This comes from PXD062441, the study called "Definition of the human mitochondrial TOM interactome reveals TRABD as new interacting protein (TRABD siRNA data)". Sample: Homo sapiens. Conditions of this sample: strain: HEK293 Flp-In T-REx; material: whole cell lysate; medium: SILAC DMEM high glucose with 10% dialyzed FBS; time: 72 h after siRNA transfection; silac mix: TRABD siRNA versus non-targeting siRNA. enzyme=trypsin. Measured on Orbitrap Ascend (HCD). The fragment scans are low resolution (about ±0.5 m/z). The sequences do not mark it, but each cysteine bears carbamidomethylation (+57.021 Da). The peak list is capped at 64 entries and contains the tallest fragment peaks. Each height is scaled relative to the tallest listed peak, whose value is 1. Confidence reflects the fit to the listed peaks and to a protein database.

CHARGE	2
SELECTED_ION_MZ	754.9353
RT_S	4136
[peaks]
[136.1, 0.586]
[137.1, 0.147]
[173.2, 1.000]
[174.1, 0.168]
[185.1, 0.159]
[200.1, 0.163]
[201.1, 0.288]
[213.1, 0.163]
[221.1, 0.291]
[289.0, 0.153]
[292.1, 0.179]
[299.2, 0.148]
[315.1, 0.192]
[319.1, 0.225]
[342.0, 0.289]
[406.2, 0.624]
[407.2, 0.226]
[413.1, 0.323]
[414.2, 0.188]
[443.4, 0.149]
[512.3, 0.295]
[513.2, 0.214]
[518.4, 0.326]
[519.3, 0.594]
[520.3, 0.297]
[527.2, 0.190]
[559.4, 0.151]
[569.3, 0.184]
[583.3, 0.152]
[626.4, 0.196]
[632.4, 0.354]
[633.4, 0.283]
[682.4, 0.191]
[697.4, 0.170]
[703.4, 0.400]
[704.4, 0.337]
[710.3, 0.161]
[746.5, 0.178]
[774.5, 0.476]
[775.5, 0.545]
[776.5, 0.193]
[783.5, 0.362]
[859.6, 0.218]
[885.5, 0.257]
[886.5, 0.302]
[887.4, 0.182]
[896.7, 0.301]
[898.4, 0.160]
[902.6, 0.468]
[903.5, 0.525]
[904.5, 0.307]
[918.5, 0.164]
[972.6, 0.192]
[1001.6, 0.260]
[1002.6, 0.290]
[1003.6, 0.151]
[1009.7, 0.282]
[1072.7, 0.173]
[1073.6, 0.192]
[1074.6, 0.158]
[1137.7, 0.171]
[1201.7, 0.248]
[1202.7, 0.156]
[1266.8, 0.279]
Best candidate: NQEQLLTLASILR(+10.01)
Conf.: 0.80
Identified fragments: 185.1 y1+, 569.3 y5+, 682.4 y6+, 342.0 y6++, 783.5 y7+, 896.7 y8+, 1009.7 y9+, 1137.7 y10+, 1266.8 y11+